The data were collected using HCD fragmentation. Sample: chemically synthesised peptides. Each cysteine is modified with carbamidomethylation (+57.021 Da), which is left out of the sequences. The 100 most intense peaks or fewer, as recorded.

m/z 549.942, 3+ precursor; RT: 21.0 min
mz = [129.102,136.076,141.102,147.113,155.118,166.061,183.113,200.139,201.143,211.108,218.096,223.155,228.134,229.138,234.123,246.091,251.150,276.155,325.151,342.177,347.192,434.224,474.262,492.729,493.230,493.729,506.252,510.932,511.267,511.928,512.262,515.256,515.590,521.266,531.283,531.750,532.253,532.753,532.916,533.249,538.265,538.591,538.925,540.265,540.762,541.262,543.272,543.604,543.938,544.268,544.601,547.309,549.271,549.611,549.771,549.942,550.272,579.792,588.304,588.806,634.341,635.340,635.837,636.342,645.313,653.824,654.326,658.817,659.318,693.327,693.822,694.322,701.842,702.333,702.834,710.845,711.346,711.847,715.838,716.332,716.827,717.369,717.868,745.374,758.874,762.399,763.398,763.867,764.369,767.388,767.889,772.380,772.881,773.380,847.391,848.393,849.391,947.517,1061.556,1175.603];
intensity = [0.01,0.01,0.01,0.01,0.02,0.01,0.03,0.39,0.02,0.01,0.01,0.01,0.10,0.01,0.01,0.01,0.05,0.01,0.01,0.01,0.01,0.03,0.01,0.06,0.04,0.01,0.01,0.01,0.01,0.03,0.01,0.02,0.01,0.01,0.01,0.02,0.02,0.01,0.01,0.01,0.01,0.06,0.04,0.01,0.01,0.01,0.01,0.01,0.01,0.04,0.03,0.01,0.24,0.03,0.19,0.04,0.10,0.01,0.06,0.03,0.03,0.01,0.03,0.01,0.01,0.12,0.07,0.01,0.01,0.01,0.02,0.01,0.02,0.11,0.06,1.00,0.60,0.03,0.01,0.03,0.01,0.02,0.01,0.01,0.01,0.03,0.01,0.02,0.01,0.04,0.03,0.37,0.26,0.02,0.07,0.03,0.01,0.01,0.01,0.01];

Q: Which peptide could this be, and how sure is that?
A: NINMNNGKQSLSAEK
Confidence: 99%
Runners-up: none

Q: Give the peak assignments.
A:
ion	m/z
y1 +K	147.113
y2 +E	276.155
y3 +A	347.192
y4 +S	434.224
y5 +L	547.309
y6 +S	634.341
y7 +Q	762.399
y9 +GK	947.517
y9 2+	474.262
y10 +N	1061.556
y10 2+	531.283
y11 +N	1175.603
y11 2+	588.304
y12 2+ +M	653.824
y13 2+ +N	710.845
y14 2+ +I	767.388
y14 3+	511.928
b2 +NI	228.134
b3 +N	342.177
y1-H2O	129.102
y7-NH3	745.374
y11-NH3 2+	579.792
y12-NH3 2+	645.313
y13-H2O 2+	701.842
y13-NH3 2+	702.333
y14-NH3 2+	758.874
b2-NH3	211.108
b3-NH3	325.151
a2	200.139
p-H2O 3+	543.938
p-NH3 3+	544.268
p 3+	549.942
internal NM-CO	218.096
internal NM	246.091
a2 M+1	201.143
b2 M+1	229.138
y14 3+ M+1	512.262
p-NH3 3+ M+1	544.601
y11 2+ M+1	588.806
y6 M+1	635.340
y12 2+ M+1	654.326
y13-NH3 2+ M+1	702.834
y13 2+ M+1	711.346
y13 2+ M+2	711.847
y7 M+1	763.398
y14 2+ M+1	767.889